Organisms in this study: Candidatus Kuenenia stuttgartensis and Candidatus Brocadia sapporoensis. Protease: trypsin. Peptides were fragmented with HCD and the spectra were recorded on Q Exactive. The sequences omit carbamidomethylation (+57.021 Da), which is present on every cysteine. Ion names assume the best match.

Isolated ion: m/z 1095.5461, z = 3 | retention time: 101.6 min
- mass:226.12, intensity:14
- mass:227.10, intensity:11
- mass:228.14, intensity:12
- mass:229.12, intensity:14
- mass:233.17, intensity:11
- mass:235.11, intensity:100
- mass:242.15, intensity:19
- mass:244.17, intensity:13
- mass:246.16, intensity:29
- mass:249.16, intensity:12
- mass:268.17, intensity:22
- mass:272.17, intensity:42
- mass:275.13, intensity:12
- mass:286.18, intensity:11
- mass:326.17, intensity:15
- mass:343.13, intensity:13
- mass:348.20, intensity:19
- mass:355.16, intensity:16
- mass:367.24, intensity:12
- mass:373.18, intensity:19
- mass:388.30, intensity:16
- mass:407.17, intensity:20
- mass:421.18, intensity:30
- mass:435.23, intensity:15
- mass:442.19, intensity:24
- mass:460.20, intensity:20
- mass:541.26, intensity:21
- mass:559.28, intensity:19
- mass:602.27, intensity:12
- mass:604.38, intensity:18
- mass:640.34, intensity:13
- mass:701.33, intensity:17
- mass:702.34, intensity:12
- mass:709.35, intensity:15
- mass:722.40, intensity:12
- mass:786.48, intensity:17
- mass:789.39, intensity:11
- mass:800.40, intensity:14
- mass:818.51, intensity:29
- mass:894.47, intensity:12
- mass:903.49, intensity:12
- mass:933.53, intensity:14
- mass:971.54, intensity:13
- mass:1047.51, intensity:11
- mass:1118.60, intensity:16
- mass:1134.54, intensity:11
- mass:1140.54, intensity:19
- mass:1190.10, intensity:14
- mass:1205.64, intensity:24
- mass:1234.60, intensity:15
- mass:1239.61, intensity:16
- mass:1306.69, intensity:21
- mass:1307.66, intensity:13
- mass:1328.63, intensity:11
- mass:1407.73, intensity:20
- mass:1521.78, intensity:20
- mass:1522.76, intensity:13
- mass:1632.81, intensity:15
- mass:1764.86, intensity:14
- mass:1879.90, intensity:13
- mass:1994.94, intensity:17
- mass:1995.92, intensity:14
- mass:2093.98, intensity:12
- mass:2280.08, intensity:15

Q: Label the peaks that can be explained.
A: y3 (388.30), y5 (604.38), y7 (818.51), y8 (933.53), y10 (1118.60), y11 (1205.64), y12 (1306.69), y13 (1407.73), y14 (1521.78), y16 (1764.86), y17 (1879.90), y18 (1994.94), y19 (2093.98), y19(2+) (1047.51), y21 (2280.08), y21(2+) (1140.54), y22(2+) (1190.10), y23(2+) (1239.61), b2 (235.11), b3 (348.20), b4 (435.23), y15-NH3 (1632.81), b8-H2O (789.39), internal LSGD (373.18)

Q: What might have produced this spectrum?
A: AYLSGDTVVVSVVDDDQNTTSGQDTLTDKLK, probability 99%